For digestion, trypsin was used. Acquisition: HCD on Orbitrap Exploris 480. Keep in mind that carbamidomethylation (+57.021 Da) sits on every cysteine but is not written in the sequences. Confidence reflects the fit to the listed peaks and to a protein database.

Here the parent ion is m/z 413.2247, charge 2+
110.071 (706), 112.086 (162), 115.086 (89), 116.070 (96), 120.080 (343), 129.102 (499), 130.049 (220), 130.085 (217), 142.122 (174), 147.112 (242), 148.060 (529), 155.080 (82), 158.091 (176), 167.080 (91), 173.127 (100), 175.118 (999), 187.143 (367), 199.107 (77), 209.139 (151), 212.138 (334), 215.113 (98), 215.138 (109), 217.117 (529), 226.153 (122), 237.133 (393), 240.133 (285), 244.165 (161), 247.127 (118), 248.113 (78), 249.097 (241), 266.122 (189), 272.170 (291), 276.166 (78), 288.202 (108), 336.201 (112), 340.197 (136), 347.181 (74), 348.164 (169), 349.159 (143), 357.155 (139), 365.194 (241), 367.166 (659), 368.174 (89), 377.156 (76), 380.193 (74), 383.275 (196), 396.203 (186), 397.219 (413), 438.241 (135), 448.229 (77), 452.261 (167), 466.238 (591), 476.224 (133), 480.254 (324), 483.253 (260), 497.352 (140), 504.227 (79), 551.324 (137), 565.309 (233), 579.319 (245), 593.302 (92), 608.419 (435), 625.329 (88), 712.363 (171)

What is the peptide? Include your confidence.
ITQHVVE
Confidence: 99%

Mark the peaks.
imm(H) at 110.071, y1-18 at 130.049, y1 at 148.060, a2 at 187.143, b2 at 215.138, y2 at 247.127, internal HVV at 336.201, internal QHV at 365.194, a4 at 452.261, internal TQHV at 466.238, b4 at 480.254, y4 at 483.253, a5 at 551.324, b5 at 579.319, y5-18 at 593.302, y6 at 712.363

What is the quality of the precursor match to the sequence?
The calculated m/z is 413.2269, so the error is -5.3 ppm.

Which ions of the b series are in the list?
b2, b4 and b5.